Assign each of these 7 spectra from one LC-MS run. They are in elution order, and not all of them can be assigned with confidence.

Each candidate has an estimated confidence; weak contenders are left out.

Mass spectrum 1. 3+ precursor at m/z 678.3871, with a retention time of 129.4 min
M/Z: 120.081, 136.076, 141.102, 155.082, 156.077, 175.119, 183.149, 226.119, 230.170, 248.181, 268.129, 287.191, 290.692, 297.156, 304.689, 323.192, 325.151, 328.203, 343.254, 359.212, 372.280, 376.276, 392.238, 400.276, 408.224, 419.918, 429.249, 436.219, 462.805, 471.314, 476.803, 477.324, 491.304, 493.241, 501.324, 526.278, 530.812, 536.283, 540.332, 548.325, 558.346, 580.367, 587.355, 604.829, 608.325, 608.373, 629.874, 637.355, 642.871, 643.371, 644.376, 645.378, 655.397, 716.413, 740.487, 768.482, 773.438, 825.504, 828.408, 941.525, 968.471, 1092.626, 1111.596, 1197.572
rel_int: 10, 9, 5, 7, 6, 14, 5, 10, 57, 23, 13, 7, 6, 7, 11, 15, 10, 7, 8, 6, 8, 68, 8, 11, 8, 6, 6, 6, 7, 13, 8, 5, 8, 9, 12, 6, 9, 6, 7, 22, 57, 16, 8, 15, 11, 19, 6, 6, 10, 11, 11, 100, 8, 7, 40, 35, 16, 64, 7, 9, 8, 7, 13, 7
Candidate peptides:
1) [+229.1629]-GLTGPIGPP[+15.9949]GPAGAPGDK[+229.1629] (prob. 0.75)
Marked peaks:
645.378	y4
376.276	y1
825.504	b7
230.170	intact tag
558.346	b4
740.487	a6
768.482	b6
548.325	y3
773.438	y6
323.192	y4^2
604.829	y11^2
1111.596	y10
268.129	int. GPP[+15.9949]
501.324	b3
400.276	b2
226.119	int. GPA
325.151	int. GPP[+15.9949]G
941.525	y8
493.241	int. PP[+15.9949]GPAG
491.304	y2
372.280	a2
655.397	b5
155.082	int. GP
540.332	b4-H2O
287.191	b1
297.156	int. PAGA
716.413	y5
1092.626	b10
436.219	int. PP[+15.9949]GPA

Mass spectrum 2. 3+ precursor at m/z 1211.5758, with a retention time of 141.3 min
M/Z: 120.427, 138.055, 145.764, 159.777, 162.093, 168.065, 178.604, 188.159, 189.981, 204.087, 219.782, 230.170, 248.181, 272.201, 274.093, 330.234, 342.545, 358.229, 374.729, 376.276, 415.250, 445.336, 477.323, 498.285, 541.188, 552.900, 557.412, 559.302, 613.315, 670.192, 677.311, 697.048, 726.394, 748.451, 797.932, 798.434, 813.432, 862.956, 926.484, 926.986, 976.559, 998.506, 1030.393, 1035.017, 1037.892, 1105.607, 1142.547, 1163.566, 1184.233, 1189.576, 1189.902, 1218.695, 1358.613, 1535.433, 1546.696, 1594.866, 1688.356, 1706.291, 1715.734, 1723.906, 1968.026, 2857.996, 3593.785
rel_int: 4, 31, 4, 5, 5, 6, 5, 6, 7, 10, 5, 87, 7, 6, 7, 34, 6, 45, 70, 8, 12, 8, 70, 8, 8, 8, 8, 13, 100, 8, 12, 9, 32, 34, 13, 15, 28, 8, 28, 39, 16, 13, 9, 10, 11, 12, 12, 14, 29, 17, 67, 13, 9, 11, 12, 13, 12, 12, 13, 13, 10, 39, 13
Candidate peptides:
1) [+229.1629]-QGM[+15.9949]DLSANQDEETDQETFQLEIDRDTK[+229.1629] isolated at M+2 (prob. 0.90)
Molecular formula: C144[13C]8H242N38[15N]2O60S; Calculated monoisotopic mass: 3629.7045 Da
Marked peaks:
613.315	b4-CH4SO
230.170	intact tag
374.729	y4^2
477.323	y2
1189.902	parent-CH4SO^3 M+1
358.229	b1
926.986	y13^2 M+1
330.234	a1
748.451	y4
726.394	b5-CH4SO
813.432	b6-CH4SO
926.484	y13^2
1189.576	parent-CH4SO^3
976.559	y6
798.434	y11^2 M+1
1163.566	y17^2
1594.866	y11
1218.695	y8
1723.906	y12
998.506	b8-CH4SO
797.932	y11^2
415.250	b2
677.311	b4
1105.607	y7
376.276	y1
498.285	b3-CH4SO

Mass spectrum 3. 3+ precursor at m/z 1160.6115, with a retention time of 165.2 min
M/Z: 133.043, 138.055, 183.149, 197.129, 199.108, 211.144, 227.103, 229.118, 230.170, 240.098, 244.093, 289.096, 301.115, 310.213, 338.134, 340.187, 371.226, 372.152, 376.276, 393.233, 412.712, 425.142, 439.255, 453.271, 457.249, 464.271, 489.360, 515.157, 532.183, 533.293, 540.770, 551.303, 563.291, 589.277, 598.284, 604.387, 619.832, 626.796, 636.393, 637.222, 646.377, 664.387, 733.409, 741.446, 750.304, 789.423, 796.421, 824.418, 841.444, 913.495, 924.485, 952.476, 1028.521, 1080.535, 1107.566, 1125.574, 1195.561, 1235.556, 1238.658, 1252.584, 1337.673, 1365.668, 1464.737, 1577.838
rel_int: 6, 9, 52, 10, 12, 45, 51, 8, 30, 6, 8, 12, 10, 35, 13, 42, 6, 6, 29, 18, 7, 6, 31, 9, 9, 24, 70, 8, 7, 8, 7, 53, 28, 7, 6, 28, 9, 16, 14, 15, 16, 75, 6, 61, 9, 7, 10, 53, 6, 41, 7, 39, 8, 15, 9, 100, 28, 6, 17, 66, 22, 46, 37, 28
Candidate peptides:
1) [+229.1629]-YASIC[+57.0215]QQN[+0.9840]GIVPIVEPEILPDGDHDLK[+229.1629] (prob. 0.99)
Molecular formula: C149[13C]8H249N35[15N]2O49S; Calculated monoisotopic mass: 3478.8060 Da
Marked peaks:
1125.574	y8
664.387	b4
489.360	y2
1252.584	b9
741.446	y4
824.418	b5
551.303	b3
183.149	int. PI-CO
227.103	int. EP
1365.668	b10
211.144	int. PI
340.187	int. PEI
913.495	y6
952.476	b6
1464.737	b11
310.213	int. IVP
439.255	int. PIVE
230.170	intact tag
376.276	y1
563.291	y8^2
604.387	y3
1577.838	y12
1195.561	b8
464.271	b2
1337.673	a10
393.233	b1
1238.658	y9
646.377	b4-H2O
1080.535	b7
637.222	int. PDGDHD
636.393	a4
289.096	int. C[+57.0215]Q
199.108	int. EP-CO
301.115	int. QN[+0.9840]G
796.421	a5
197.129	int. VP
1107.566	y8-H2O
453.271	int. PEIL
457.249	y6^2
619.832	y9^2
533.293	b3-H2O
244.093	int. QN[+0.9840]
229.118	int. VE
1028.521	y7
789.423	y12^2
924.485	a6
532.183	int. C[+57.0215]QQN[+0.9840]
133.043	immonium C(cam)
1235.556	b9-NH3
425.142	int. DGDH
371.226	y4^2
372.152	int. QQN[+0.9840]

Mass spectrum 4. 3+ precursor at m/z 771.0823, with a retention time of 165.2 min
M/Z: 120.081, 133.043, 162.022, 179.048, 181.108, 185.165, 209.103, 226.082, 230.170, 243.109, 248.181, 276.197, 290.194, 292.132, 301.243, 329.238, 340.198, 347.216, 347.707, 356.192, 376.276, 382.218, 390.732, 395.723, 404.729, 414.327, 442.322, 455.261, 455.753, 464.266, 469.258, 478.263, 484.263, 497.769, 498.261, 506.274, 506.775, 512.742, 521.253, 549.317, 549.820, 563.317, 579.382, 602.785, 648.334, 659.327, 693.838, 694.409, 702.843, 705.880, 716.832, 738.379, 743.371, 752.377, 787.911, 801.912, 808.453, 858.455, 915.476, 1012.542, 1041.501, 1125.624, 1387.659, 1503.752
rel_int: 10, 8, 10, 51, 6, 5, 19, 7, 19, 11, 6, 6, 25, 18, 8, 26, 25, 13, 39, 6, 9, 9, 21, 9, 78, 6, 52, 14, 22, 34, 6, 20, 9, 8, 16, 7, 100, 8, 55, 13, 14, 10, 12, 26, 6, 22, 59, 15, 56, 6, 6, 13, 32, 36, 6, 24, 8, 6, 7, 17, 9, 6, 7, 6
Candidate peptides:
1) [+229.1629]-VIHDNFGIVEGLM[+15.9949]TTVHAI (prob. 0.95)
Molecular formula: C101[13C]4H168N25[15N]O30S; Calculated monoisotopic mass: 2310.2245 Da
Marked peaks:
506.775	b7^2
404.729	b5^2
442.322	b2
347.707	b4^2
329.238	b1
290.194	b3^2
340.198	y3
478.263	b6^2
230.170	intact tag
209.103	int. HA
1012.542	b7
498.261	b7-NH3^2
694.409	b4
579.382	b3
120.081	immonium F
563.317	b8^2
395.723	b5-H2O^2
497.769	b7-H2O^2
301.243	a1
808.453	b5
469.258	b6-H2O^2
1125.624	b8
705.880	b11^2
181.108	int. HA-CO
414.327	a2

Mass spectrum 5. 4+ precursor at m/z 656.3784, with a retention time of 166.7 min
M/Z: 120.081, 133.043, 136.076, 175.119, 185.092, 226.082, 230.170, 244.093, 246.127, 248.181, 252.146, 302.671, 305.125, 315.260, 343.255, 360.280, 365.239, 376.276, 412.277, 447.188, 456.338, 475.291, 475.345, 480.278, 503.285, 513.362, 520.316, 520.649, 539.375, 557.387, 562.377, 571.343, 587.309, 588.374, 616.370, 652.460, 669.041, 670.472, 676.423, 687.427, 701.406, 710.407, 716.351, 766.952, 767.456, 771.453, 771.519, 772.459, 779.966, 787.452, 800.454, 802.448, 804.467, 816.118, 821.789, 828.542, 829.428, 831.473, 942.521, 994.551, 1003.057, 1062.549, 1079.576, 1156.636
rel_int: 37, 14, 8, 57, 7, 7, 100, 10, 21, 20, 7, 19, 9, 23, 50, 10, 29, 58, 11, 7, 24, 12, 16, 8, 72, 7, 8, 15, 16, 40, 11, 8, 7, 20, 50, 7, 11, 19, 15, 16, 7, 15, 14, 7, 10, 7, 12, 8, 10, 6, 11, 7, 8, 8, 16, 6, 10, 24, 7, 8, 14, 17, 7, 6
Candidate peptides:
1) [+229.1629]-LC[+57.0215]LPSFDK[+229.1629]LELLEC[+57.0215]IRR isolated at M+2 (prob. 0.99)
Molecular formula: C111[13C]8H200N28[15N]2O31S2; Calculated monoisotopic mass: 2619.4646 Da
Marked peaks:
230.170	intact tag
503.285	b2
175.119	y1
343.255	b1
616.370	b3
120.081	immonium F
831.473	b10^2
315.260	a1
588.374	a3
302.671	y4^2
1062.549	b7
520.649	y10^3 M+1
710.407	b8^2
1003.057	y14^2
133.043	immonium C(cam)
716.351	y5-NH3
475.291	a2
800.454	b5
669.041	y14^3
779.966	y10^2
829.428	y6-NH3
767.456	b9^2 M+1
816.118	b16^3
772.459	a5
994.551	y14-NH3^2
520.316	y10^3
480.278	y7^2
587.309	y4-NH3
447.188	int. PSFD
701.406	b8-H2O^2
766.952	b9^2
942.521	y7-NH3
771.453	y10-NH3^2
185.092	int. PS

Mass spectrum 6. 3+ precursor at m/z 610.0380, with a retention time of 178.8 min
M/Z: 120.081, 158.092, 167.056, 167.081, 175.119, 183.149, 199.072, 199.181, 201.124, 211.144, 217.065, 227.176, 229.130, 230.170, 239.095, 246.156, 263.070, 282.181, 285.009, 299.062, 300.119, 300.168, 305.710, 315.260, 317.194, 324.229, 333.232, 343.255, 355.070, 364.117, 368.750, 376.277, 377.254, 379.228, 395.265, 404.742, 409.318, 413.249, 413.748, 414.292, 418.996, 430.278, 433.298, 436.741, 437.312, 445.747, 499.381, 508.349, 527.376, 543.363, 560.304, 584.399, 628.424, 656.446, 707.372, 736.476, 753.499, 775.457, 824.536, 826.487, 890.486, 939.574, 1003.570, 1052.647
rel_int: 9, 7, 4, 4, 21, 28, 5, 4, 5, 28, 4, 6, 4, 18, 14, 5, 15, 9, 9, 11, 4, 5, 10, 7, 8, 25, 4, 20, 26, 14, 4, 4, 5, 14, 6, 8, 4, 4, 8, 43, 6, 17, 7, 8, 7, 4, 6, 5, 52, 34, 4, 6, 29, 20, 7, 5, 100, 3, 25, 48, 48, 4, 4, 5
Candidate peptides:
1) [+229.1629]-LALTM[+15.9949]DLAPLLLAAR isolated at M+1 (prob. 0.99)
Molecular formula: C80[13C]4H148N19[15N]O22S; Calculated monoisotopic mass: 1826.0902 Da
Marked peaks:
753.499	y7
527.376	b3
890.486	b6
826.487	b6-CH4SO
414.292	b2
543.363	y5
628.424	b4
211.144	int. PL
183.149	int. PL-CO
824.536	y8
324.229	int. PLL
175.119	y1
343.255	b1
656.446	y6
230.170	intact tag
430.278	y4
263.070	int. M[+15.9949]D
364.117	int. TM[+15.9949]D
282.181	int. LAP
317.194	y3
315.260	a1
158.092	y1-NH3
437.312	int. PLLL
227.176	int. LL
395.265	int. LAPL
499.381	a3
300.168	y3-NH3
1052.647	y10
508.349	int. PLLLA
246.156	y2
377.254	y7^2
736.476	y7-NH3
939.574	b7-CH4SO
199.181	int. LL-CO
229.130	y2-NH3
1003.570	b7
413.249	y4-NH3
775.457	b5

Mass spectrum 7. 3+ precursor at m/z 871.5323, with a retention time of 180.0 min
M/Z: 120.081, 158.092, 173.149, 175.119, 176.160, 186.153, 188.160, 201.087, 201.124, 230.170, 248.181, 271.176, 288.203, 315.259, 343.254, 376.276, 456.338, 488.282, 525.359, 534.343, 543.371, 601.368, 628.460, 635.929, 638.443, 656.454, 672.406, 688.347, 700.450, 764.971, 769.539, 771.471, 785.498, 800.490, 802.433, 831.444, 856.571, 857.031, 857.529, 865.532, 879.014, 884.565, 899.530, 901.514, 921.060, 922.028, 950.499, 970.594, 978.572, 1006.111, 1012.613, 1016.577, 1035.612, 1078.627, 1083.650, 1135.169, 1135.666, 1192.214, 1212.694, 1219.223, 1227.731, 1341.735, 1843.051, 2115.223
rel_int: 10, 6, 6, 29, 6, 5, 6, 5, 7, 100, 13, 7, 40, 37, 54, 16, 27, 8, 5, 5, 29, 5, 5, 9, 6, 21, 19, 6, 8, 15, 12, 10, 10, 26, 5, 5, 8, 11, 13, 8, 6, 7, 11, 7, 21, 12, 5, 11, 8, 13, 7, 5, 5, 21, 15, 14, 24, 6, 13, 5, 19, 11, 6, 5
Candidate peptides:
1) [+229.1629]-IISLLSGK[+229.1629]EEAIQVAIAELR isolated at M+1 (prob. 0.99)
Molecular formula: C112[13C]8H209N27[15N]2O34; Calculated monoisotopic mass: 2610.5726 Da
Marked peaks:
230.170	intact tag
343.254	b1
288.203	y2
315.259	a1
175.119	y1
543.371	b3
456.338	b2
800.490	b11^2
1135.666	y19^2 M+1
921.060	b13^2
656.454	b4
1078.627	y18^2
672.406	y6
764.971	b10^2
1083.650	y10
1135.169	y19^2
1212.694	y11
857.529	b12^2 M+1
1006.111	b15^2
769.539	b5
922.028	y15^2
857.031	b12^2
899.530	y8
970.594	b14^2
1341.735	y12
771.471	y7
635.929	b8^2
978.572	y16^2
700.450	b9^2
488.282	y4
856.571	b6
201.124	int. IS
271.176	y2-NH3
1012.613	y9
1843.051	y15
158.092	y1-NH3
638.443	b4-H2O
601.368	y5
628.460	a4
525.359	b3-H2O
201.087	int. EA

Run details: Derived from Homo sapiens. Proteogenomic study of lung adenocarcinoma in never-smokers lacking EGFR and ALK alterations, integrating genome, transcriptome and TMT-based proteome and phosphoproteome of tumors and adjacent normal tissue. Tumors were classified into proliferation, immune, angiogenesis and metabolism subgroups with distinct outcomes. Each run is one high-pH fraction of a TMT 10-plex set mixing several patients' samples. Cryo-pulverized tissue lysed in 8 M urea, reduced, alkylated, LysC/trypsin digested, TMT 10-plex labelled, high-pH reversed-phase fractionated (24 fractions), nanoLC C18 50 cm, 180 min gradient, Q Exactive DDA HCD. The sample: material: lung tissue; clinical group: never-smoker lung adenocarcinoma without EGFR or ALK alteration; extract: tryptic peptides, high-pH reversed-phase fraction, global proteome; fraction: 2. The enzyme used for digestion was trypsin. Instrument = Q Exactive; fragmentation = HCD.